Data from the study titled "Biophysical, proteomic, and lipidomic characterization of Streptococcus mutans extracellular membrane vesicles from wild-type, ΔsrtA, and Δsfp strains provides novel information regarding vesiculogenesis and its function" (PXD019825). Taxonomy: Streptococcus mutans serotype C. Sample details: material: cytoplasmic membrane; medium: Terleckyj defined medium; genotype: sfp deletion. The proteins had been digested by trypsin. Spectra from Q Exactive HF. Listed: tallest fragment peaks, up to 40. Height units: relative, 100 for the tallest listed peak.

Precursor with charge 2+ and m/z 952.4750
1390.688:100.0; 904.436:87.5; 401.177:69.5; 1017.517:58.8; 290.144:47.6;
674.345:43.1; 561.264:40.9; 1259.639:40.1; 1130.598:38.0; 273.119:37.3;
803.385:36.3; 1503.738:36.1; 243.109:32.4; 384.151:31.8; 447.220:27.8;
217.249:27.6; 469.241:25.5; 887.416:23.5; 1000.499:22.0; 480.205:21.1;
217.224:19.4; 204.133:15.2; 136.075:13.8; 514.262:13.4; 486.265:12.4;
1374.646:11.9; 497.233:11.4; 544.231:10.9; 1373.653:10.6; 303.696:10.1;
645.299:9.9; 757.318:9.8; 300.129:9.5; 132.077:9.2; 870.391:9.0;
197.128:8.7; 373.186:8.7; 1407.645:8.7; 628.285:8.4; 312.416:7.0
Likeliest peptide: TGNQIMELLTELNNEGK [0.99]
Elemental formula: C79H134N22O30S; Theoretical neutral mass: 1902.9357 Da; Error: -0.1 ppm; Share of listed intensity explained: 77%; Cleavages seen: 12 of 16; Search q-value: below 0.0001; From protein: ABC transporter ATP-binding protein (IGS65_003820, A0AAX1K4E5); Position in protein: 182-198; Protein's organism: Streptococcus mutans; Measured neutral mass: 1902.935 Da
Ion assignments: 204.133 y2 | 243.109 int. NQ | 273.119 b3 | 300.129 int. GNQ | 384.151 b4-NH3 | 401.177 b4 | 447.220 y4 | 486.265 a5 | 497.233 b5-NH3 | 514.262 b5 | 544.231 y5-NH3 | 561.264 y5 | 628.285 b6-NH3 | 645.299 b6 | 674.345 y6 | 757.318 b7-NH3 | 803.385 y7 | 870.391 b8-NH3 | 887.416 b8 | 904.436 y8 | 1000.499 b9 | 1017.517 y9 | 1130.598 y10 | 1259.639 y11 | 1373.653 y12-NH3 | 1374.646 y12-NH3 isotope | 1390.688 y12